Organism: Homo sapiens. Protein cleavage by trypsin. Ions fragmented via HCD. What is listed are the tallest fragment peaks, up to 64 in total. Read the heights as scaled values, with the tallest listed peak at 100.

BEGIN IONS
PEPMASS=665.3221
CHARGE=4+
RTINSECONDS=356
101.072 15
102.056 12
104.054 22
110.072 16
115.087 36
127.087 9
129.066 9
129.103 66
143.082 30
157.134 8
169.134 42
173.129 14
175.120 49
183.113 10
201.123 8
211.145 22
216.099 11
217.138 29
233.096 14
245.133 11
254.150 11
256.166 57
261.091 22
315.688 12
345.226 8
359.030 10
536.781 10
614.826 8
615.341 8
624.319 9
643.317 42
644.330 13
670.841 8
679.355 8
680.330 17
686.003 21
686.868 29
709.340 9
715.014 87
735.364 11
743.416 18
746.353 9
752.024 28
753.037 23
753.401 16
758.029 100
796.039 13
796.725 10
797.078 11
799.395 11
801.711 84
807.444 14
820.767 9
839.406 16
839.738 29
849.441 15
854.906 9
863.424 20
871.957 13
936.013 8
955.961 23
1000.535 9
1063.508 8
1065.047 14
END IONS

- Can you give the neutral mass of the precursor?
  Result 2657.259 Da; calc: (m/z − 1.00728) × 4.

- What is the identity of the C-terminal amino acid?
  Arginine (R)

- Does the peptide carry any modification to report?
  No, none to report.

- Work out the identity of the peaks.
  175.120 is y1; 345.226 is y3; 315.688 is y5(2+); 536.781 is y9(2+); 614.826 is y10(2+); 679.355 is y11(2+); 643.317 is y16(3+); 686.003 is y17(3+); 715.014 is y18(3+); 758.029 is y19(3+); 801.711 is y20(3+); 839.406 is y21(3+); 143.082 is b2; 256.166 is b3; 670.841 is y11-17(2+); 735.364 is y12-17(2+); 799.395 is y13-17(2+); 863.424 is y14-17(2+); 955.961 is y16-17(2+); 1063.508 is y18-17(2+); 115.087 is a2; 216.099 is int. SQ; 217.138 is int. LM-28; 233.096 is int. ME-28; 245.133 is int. LM; 261.091 is int. ME; 101.072 is immonium Q; 102.056 is immonium E; 104.054 is immonium M; 839.738 is y21(3+) isotope

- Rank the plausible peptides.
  {"AALMESQGQQQEERGQQEREVAR": "confident"}

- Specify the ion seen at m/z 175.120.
  m/z 175.120, ion y1, the last residue (R), charge 1+.

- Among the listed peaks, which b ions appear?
  b2 and b3.

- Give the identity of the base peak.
  That's y19(3+) at m/z 758.029, in other words the last 19 residues (ESQGQQQEERGQQEREVAR), charge 3+.

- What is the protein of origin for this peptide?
  Nuclear mitotic apparatus protein 1 (NUMA1, Q14980), residues 986 to 1008.